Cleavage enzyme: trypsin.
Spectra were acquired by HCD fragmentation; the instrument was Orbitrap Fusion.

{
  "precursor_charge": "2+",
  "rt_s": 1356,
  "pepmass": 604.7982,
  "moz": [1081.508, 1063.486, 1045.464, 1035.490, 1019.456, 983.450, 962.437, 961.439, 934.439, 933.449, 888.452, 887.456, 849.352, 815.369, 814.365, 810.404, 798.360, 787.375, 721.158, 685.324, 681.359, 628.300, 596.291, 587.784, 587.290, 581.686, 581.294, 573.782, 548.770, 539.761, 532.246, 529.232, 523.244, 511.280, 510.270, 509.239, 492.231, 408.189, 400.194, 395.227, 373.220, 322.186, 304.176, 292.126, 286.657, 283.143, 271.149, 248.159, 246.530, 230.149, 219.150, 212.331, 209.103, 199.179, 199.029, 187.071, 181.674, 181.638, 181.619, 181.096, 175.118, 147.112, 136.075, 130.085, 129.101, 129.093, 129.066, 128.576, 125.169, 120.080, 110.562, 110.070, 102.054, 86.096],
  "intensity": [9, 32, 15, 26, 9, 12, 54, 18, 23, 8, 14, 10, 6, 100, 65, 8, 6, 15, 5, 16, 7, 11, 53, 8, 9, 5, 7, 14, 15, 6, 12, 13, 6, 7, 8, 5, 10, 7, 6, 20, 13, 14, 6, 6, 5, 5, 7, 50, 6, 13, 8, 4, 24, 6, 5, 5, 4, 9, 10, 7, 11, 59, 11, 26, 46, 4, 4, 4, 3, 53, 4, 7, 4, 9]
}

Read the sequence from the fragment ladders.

Neutral mass 1207.582 Da (precursor m/z 604.7982, 2+).

From a start of water plus a proton (19.018), the y ions read from the C-terminal end:
y1 147.112: +128.094 = K
y2 248.159: +101.047 = T
y3 395.227: +147.068 = F
y? 581.294: +186.067 = possibly W, or A + D, or E + G
Remaining mass between the last y ion and MH+: 627.30 = a gap that this step does not resolve

Reading from the N-terminal end, the b series starts at a proton (1.007):
b2 271.149: +270.142 = possibly N + R
b3 400.194: +129.045 = E
b4 529.232: +129.038 = E
b5 628.300: +99.068 = V
b6 685.324: +57.024 = G
b7 814.365: +129.041 = E
b8 961.439: +147.074 = F
From the last b ion to the whole peptide (MH+, less water): 229.14 = possibly K + T

Together the steps give (270.142 Da)EEVGEFTK, with each open stretch written as its mass.

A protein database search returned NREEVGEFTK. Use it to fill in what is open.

270.142 = NR (calculated 270.144)
The peptide's calculated mass is 1207.583 Da.

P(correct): 99%
What each peak is: 102.05 -> Imm-E, 120.08 -> Imm-F, 129.10 -> y_1-H2O, 130.09 -> y_1-NH3, 147.11 -> y_1, 230.15 -> y_2-H2O, 248.16 -> y_2, 271.15 -> b_2, 395.23 -> y_3, 400.19 -> b_3, 529.23 -> b_4, 581.29 -> y_5, 596.29 -> parent-NH3++, 628.30 -> b_5, 685.32 -> b_6, 814.37 -> b_7, 961.44 -> b_8, 1045.46 -> b_9-NH3